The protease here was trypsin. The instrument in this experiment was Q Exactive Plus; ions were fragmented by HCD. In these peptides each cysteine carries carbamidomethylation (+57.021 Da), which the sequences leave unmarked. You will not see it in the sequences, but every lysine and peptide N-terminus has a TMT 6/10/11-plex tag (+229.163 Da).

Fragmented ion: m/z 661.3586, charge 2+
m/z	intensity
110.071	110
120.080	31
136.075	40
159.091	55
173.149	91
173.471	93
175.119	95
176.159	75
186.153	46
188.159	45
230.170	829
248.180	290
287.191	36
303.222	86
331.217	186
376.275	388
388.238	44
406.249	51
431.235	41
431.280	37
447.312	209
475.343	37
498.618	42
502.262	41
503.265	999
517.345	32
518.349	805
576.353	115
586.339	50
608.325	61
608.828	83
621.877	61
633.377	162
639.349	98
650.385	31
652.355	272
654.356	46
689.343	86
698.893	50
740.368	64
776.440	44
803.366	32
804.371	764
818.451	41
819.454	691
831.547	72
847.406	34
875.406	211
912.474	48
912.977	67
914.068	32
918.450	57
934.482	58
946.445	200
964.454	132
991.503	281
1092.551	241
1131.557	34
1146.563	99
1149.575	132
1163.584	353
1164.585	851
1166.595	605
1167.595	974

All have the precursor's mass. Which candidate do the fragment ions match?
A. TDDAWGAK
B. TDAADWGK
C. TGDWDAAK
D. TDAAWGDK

Result: C, TGDWDAAK. Counting the matched b and y ions gives 6 for A, 4 for B, 14 for C and 4 for D.

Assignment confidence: confident
Fragment annotation:
- 376.275: y1
- 447.312: y2
- 518.349: y3
- 633.377: y4
- 819.454: y5
- 934.482: y6
- 991.503: y7
- 331.217: b1
- 388.238: b2
- 503.265: b3
- 689.343: b4
- 804.371: b5
- 875.406: b6
- 946.445: b7
- 303.222: a1
- 918.450: a7
- 652.355: precursor-H2O++
- 159.091: imm W
- 230.170: whole tag